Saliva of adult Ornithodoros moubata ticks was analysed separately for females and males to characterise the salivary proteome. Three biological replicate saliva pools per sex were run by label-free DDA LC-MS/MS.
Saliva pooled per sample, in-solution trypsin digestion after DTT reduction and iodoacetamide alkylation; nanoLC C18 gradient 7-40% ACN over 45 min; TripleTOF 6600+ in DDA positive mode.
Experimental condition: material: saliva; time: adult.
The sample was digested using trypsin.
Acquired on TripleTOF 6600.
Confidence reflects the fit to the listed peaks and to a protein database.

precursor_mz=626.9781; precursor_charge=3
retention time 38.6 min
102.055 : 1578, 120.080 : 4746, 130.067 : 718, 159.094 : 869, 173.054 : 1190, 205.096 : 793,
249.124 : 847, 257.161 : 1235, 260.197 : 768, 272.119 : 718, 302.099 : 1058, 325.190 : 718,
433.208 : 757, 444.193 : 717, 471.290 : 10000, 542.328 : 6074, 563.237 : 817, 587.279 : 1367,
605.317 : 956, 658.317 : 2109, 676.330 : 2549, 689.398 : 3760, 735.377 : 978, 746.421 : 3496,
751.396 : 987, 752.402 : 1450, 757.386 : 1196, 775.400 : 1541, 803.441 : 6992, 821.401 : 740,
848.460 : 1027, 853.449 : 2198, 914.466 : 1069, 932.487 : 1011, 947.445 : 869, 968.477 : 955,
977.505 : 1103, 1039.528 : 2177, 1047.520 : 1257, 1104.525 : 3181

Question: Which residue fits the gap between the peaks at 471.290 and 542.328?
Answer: The difference is 71.038, which corresponds to alanine (A), residue mass 71.037.

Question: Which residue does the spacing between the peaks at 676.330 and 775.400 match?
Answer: Measured gap 99.070 versus residue mass 99.068: a match to valine (V).

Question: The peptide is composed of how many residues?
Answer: The peptide has 19 residues.

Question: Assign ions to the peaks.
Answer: 471.290 = y4; 803.441 = y8; 542.328 = y5; 120.080 = immonium F; 689.398 = y6; 746.421 = y7; 1104.525 = y11; 676.330 = b7; 658.317 = b7-H2O; 102.055 = immonium E; 775.400 = b8; 587.279 = b6-H2O; 1047.520 = y10; 757.386 = b8-H2O; 173.054 = internal-GD; 914.466 = y9-H2O; 302.099 = internal-GDE; 932.487 = y9; 947.445 = b10; 205.096 = b2; 260.197 = y2; 433.208 = b4; 325.190 = internal-PNI

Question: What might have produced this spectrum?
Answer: FGLDATAVGDEGGFAPNIK, 99%

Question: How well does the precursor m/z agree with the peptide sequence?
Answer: Calculation gives m/z 626.9793, hence an error of -1.8 ppm.

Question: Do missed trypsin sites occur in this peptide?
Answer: Count: 0.

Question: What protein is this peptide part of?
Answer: Enolase (A0A1Z5L6J9), residues 200 to 218 (other genes whose proteins hold it: 1).